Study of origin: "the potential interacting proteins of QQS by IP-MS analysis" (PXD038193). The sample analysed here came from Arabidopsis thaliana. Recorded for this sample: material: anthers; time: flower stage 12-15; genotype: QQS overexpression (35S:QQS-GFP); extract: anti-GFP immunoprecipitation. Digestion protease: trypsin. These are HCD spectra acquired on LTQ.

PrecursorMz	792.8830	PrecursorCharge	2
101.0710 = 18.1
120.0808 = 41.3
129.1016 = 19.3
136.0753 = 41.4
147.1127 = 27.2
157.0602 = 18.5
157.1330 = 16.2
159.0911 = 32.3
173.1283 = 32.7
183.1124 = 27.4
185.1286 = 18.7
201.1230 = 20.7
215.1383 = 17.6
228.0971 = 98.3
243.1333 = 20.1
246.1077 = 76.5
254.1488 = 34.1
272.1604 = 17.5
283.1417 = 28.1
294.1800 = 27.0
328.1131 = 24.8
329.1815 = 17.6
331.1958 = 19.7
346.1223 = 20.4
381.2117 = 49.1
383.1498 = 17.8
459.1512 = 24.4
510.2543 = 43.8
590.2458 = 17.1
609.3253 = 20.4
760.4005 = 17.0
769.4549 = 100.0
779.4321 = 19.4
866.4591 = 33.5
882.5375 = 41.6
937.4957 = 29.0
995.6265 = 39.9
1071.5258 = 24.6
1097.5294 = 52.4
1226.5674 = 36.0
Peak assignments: y1+ at 147.1127; y2+ at 294.1800; y4+ at 510.2543; y5+ at 609.3253; y7+ at 779.4321; y8+ at 866.4591; y9+ at 937.4957; y10+ at 1097.5294; y11+ at 1226.5674; b3+ at 246.1077; y1-H2O+ at 129.1016; y7-H2O++ at 381.2117; b2-H2O+ at 157.0602; b3-H2O+ at 228.0971; int AL-CO at 157.1330; int AL at 185.1286; int LE-CO at 215.1383; int LE at 243.1333; int SAL-H2O at 254.1488; int SAL at 272.1604; int ASGL at 329.1815; imm F at 120.0808
Interpretation: SSALEC[+57.0215]ASGLVSEFK
Probability correct: 0.99
Next best: none in contention
PTMs: carbamidomethylation on C6
Formula: C67H109N17O25S
Intensity explained: 57%
Bond coverage: 10 of 14
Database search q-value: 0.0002
Looks chimeric with: EESMIILPGQAVGLK, charge 2, m/z 792.94; its peaks: b3+ at 346.1223; b5+ at 590.2458; y8+ at 769.4549; y9+ at 882.5375; y10+ at 995.6265